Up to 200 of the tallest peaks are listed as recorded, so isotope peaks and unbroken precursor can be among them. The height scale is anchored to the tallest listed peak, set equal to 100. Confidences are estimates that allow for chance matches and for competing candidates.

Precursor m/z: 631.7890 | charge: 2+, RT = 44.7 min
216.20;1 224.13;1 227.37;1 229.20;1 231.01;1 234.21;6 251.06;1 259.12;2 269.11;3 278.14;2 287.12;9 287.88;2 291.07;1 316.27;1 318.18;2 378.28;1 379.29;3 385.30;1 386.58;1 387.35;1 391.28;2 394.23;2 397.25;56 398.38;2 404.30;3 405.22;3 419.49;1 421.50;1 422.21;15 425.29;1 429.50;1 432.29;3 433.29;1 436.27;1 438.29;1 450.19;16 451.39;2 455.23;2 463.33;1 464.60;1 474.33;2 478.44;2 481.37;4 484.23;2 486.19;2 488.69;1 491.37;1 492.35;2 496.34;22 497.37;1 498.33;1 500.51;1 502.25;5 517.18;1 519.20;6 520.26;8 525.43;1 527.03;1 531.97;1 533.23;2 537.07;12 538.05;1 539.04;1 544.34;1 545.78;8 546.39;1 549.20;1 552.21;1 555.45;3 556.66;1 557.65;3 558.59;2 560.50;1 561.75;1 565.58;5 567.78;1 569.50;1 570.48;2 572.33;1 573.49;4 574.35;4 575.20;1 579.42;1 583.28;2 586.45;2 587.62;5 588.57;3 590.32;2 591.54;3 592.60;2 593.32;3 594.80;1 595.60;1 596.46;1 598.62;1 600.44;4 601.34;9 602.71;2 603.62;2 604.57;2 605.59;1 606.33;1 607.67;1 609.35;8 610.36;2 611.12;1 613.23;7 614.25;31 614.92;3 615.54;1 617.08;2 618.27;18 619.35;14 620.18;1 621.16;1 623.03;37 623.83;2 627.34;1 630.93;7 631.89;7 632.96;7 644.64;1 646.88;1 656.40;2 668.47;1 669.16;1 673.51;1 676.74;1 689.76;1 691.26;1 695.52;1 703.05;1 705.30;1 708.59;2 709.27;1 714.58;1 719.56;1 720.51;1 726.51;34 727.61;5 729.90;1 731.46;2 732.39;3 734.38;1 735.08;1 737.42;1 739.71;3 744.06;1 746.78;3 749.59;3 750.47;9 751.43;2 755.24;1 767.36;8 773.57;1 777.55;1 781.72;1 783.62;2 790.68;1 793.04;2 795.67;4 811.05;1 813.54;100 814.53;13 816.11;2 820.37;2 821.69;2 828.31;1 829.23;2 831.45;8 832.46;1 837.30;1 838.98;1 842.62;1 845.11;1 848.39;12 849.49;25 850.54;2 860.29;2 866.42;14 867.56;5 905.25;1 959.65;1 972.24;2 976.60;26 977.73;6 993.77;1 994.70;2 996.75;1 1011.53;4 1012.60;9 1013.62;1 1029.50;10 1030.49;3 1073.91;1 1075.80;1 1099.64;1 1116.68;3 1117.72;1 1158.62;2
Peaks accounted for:
  234.21 y2
  269.11 b3-H2O
  287.12 b3
  379.29 y3-H2O
  397.25 y3
  398.38 y3 isotope
  422.21 a4
  432.29 b4-H2O
  450.19 b4
  496.34 y4
  497.37 y4 isotope
  519.20 b5-H2O
  520.26 b5-NH3
  537.07 y9-H2O^2+ or b5
  545.78 y9^2+
  609.35 y5-H2O
  610.36 y5-H2O isotope
  618.27 b6-H2O
  623.03 p-H2O^2+
  726.51 y6
  727.61 y6 isotope
  750.47 b7-NH3
  751.43 b7-NH3 isotope
  767.36 b7
  813.54 y7
  814.53 y7 isotope
  848.39 b8-H2O
  849.49 b8-NH3
  850.54 b8-NH3 isotope
  866.42 b8
  867.56 b8 isotope
  976.60 y8
  977.73 y8 isotope
  1011.53 b9-H2O
  1012.60 b9-NH3
  1013.62 b9-NH3 isotope
  1029.50 b9
  1030.49 b9 isotope
Proposed peptide: DGNYSVMVYSK (confidence 99%)
Modifications: none
Monoisotopic mass: 1261.5649 Da
Error: -1.1 ppm
Explained intensity: 61%
Cleavages seen: 7 of 10
Protein match: Ig-like domain (Group 3) (SAMN02745229_03264, A0A1M6C3D4)

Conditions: Digest: trypsin. MS/MS fragmentation: CID. Fragment tolerance: 0.5 m/z.